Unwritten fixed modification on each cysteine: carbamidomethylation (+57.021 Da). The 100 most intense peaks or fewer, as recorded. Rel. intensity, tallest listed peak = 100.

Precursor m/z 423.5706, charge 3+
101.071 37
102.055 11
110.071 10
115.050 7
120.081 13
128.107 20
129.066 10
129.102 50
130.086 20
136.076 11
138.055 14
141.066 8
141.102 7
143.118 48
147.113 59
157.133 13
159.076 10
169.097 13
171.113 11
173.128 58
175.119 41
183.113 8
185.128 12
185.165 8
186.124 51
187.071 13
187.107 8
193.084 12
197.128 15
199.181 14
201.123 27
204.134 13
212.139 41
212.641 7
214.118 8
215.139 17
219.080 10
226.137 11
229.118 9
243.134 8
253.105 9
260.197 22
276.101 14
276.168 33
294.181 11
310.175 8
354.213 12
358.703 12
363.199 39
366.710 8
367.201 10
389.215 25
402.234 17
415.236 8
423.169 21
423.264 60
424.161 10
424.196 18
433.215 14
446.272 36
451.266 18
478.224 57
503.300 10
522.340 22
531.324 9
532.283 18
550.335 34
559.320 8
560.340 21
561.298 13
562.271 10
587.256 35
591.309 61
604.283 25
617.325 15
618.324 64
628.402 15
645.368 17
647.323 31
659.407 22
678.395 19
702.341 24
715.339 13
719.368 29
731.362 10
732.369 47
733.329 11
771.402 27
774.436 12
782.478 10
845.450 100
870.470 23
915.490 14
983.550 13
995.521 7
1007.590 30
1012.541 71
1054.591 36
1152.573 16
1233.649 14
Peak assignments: 175.119 y1+ +R; 363.199 y3+ +TS; 478.224 y4+ +D; 591.309 y5+ +I; 719.368 y6+ +Q; 915.490 y8+ +PV; 1012.541 y9+ +P; 129.066 b2+ +AG; 354.213 b4+ +KP; 451.266 b5+ +P; 226.137 b5++; 550.335 b6+ +V; 678.395 b7+ +Q; 702.341 y6-NH3+; 995.521 y9-NH3+; 120.081 b3-H2O++; 169.097 b4-NH3++; 101.071 a2+; 522.340 a6+; 294.181 int PPV
Candidates:
* AGKPPVQIDTSR: 99%
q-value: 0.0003 | Precursor neutral mass: 1267.690 Da | Order not shown by the fragments: A1-G2, T10-S11

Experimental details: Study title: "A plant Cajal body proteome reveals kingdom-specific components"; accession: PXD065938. The sample was taken from Nicotiana benthamiana. The sample: material: leaf nuclear fractions and isolated Cajal bodies; extract: fluorescence-activated sorted nuclei and particles, crosslink reversed; method: label-free, Orbitrap Exploris 480, top20 HCD; pooled peak list. Enzyme: trypsin. Fragment m/z values are singly charged equivalents where a charge could be assigned, and as recorded otherwise.